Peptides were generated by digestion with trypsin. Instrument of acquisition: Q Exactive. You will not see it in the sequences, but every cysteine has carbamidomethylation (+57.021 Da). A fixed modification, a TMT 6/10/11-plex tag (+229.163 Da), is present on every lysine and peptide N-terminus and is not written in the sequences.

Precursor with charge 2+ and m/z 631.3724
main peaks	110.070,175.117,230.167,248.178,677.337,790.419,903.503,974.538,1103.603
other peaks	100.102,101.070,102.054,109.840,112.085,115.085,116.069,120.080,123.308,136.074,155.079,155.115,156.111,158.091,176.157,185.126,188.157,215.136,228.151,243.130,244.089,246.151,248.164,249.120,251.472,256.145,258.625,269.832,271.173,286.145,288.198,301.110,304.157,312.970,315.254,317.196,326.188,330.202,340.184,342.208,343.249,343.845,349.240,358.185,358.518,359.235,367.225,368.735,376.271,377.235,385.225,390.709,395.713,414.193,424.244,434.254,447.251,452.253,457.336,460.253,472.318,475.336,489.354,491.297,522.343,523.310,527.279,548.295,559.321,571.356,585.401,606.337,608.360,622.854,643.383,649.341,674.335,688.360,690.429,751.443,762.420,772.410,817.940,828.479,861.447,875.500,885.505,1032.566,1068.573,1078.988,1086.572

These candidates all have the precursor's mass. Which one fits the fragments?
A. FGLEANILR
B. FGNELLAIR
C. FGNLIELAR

B, peptide FGNELLAIR. Count the b and y ions that match: 7 for A, 14 for B and 9 for C.

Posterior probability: 99%
Peak annotations: immonium E 102.054; immonium R-NH3 112.085; immonium F 120.080; y1-NH3 158.091; y1 175.117; y4-NH3^2 228.151; cleaved tag 230.167; y2-NH3 271.173; y2 288.198; GNE internal 301.110; y3-NH3 342.208; a1 349.240; y3 359.235; b1 377.235; GNEL internal 414.193; b2 434.254; y4 472.318; b3 548.295; y5 585.401; p-NH3^2 622.854; a4 649.341; b4 677.337; a5 762.420; b5-H2O 772.410; b5 790.419; y7 828.479; y8 885.505; b6 903.503; b7 974.538